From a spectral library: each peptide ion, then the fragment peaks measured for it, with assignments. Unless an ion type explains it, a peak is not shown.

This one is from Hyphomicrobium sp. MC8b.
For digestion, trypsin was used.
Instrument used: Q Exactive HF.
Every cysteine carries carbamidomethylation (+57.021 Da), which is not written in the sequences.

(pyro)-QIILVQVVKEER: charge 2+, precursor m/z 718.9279
101.071 6 imm Q
112.087 2 imm R-NH3
175.118 38 y1
185.164 15 internal-LV-CO
197.128 7 a2
199.180 10 internal-II-CO
200.139 3 internal-VQ-CO
213.159 9 internal-LV
227.175 8 internal-II
228.134 17 internal-VQ
304.161 31 y2
310.212 19 a3
327.201 9 internal-VQV
338.207 82 b3
341.218 9 internal-LVQ
423.296 16 a4
433.202 10 y3
435.244 7 y7-H2O^2
435.737 11 y7-NH3^2
440.283 2 internal-LVQV
444.248 8 y7^2
451.291 43 b4
493.785 10 y8^2
544.269 2 y4-NH3
550.358 15 b5
561.299 23 y4
660.368 43 y5
759.436 51 y6
869.483 10 y7-H2O
870.468 25 y7-NH3
887.492 100 y7
986.562 72 y8
1082.610 3 y9-NH3
1099.644 27 y9
Confidence in the match: 99%

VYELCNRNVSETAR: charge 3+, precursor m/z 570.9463
133.043 8 imm C(cam)
136.076 100 imm Y
158.093 5 y1-NH3
175.119 28 y1
235.144 34 a2
263.138 8 b2
265.117 4 internal-YE-CO
293.113 4 internal-YE
347.204 4 y3
523.770 3 y9^2
563.278 9 y5
603.787 4 y10^2
660.327 17 y11^2
662.344 3 y6
715.844 3 y12-H2O^2
716.340 4 y12-NH3^2
724.849 22 y12^2
776.390 8 y7
806.382 11 y13^2
1189.532 8 y10-NH3
Confidence in the match: 99%